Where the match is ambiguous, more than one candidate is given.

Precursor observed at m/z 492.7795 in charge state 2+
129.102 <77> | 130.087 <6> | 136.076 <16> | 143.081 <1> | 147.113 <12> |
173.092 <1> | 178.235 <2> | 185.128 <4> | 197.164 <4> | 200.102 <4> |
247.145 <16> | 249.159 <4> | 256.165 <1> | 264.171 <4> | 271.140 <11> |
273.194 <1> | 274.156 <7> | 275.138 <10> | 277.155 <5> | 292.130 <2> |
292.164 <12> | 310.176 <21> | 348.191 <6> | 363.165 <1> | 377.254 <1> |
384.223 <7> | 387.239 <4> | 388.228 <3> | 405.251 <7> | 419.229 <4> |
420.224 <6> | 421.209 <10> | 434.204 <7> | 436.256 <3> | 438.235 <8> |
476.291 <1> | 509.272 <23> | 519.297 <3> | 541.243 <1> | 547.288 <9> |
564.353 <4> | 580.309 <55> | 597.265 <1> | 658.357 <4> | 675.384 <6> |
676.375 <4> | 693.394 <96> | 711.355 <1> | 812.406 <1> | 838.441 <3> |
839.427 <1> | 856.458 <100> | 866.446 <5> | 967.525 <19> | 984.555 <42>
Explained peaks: 147.113 (y1 +K), 310.176 (y2 +Y), 438.235 (y3 +Q), 509.272 (y4 +A), 580.309 (y5 +A), 693.394 (y6 +I), 856.458 (y7 +Y), 292.164 (b2 +KY), 405.251 (b3 +I), 476.291 (b4 +A), 675.384 (b6 +AQ), 838.441 (b7 +Y), 129.102 (y1-H2O), 130.087 (y1-NH3), 420.224 (y3-H2O), 421.209 (y3-NH3), 839.427 (y7-NH3), 274.156 (b2-H2O), 275.138 (b2-NH3), 387.239 (b3-H2O), 388.228 (b3-NH3), 658.357 (b6-NH3), 264.171 (a2), 377.254 (a3), 984.555 (p), 143.081 (int(AA)), 185.128 (int(IA)), 200.102 (int(AQ)), 249.159 (int(YI-CO)), 256.165 (int(IAA)), 271.140 (int(AAQ)), 277.155 (int(YI)), 292.130 (int(QY)), 348.191 (int(YIA)), 363.165 (int(AQY)), 384.223 (int(IAAQ)), 419.229 (int(YIAA)), 434.204 (int(AAQY)), 136.076 (immonium Y)
Ranked matches:
1) KYIAAQYK | 99%
Modified residues: none | Calculated mass: 983.5440 Da | Measured neutral mass: 983.544 Da | Order not fixed by the main ion series: none

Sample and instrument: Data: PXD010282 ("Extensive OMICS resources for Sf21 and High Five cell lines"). The study covers Spodoptera frugiperda and Trichoplusia ni. Protease used: trypsin. Processing: isotope clusters collapsed and converted to charge 1; other peaks left as measured.